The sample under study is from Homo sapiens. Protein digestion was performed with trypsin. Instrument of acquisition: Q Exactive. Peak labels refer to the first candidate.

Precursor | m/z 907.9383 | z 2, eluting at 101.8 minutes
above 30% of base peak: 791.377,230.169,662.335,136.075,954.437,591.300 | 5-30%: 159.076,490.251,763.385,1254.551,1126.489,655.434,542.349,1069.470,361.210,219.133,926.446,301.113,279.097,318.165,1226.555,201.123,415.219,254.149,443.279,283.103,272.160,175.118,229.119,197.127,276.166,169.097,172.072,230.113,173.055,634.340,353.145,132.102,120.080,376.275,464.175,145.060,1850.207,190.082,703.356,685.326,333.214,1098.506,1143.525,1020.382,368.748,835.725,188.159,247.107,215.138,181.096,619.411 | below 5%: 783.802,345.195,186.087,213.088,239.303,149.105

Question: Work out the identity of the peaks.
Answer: y1+ (132.102), immonium Y (136.075), internal N[Deamidated]G-CO (145.060), internal TG (159.076), internal N[Deamidated]G (173.055), internal GQ (186.087), internal IT-H2O (197.127), y2-H2O+ (201.123), internal IT (215.138), y2+ (219.133), internal TGA (230.113), tag ion (230.169), y3-H2O+ (272.160), internal YN[Deamidated] (279.097), internal N[Deamidated]GQ (301.113), a1+ (333.214), b1+ (361.210), internal YN[Deamidated]GQ (464.175), b2+ (490.251), b3+ (591.300), a4+ (634.340), b4+ (662.335), a5+ (763.385), b5+ (791.377), a6+ (926.446), b6+ (954.437), b7+ (1069.470), b8+ (1126.489), a9+ (1226.555), b9+ (1254.551)

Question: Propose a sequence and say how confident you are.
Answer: [TMT6plex]-METAEYN[Deamidated]GQITGASL 99%

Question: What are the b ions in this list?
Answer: b1, b2, b3, b4, b5, b6, b7, b8 and b9.

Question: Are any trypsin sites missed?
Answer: No site was missed.